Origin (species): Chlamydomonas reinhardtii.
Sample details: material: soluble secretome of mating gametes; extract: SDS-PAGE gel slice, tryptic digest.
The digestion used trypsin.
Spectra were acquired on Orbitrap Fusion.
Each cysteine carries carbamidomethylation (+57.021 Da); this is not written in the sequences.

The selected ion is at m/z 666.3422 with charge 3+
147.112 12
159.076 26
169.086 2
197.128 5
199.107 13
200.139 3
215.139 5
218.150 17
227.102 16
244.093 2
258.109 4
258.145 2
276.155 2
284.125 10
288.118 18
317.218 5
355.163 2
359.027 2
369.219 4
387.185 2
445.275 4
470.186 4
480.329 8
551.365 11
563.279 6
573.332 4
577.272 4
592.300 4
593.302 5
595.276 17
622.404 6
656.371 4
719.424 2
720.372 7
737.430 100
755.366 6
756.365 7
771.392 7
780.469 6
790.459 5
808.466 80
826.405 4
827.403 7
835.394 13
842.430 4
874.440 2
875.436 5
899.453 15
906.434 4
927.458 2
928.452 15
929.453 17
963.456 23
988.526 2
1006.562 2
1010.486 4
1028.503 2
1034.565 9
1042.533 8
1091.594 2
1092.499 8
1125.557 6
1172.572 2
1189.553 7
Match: RPLLAADAPEGADM(ox)QQVAK, probability 0.99
Modified residues: oxidation on M14; Chemical formula: C84H141N25O29S; Error: -0.0 ppm; Share of listed intensity explained: 73%; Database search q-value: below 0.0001; Measured neutral mass: 1996.005 Da
Annotated peaks: {"737.430": "b7", "808.466": "b8", "963.456": "y9", "595.276": "y11(2+)", "218.150": "y2", "227.102": "internal PE", "899.453": "y9-CH4SO", "199.107": "internal PE-CO", "835.394": "y7", "147.112": "y1", "551.365": "b5", "284.125": "internal DAP", "1034.565": "b10", "1092.499": "y10", "480.329": "b4", "1189.553": "y11", "720.372": "y6", "780.469": "a8", "1125.557": "y11-CH4SO", "563.279": "y11-CH4SO(2+)", "622.404": "b6", "317.218": "y3", "790.459": "b8-H2O", "369.219": "b7(2+)", "573.332": "y5", "445.275": "y4", "906.434": "y8", "470.186": "internal PEGAD", "842.430": "y8-CH4SO", "656.371": "y6-CH4SO", "258.109": "internal AAD", "200.139": "y2-H2O", "1028.503": "y10-CH4SO", "1006.562": "a10", "719.424": "b7-H2O", "355.163": "internal ADAP", "244.093": "internal GAD"}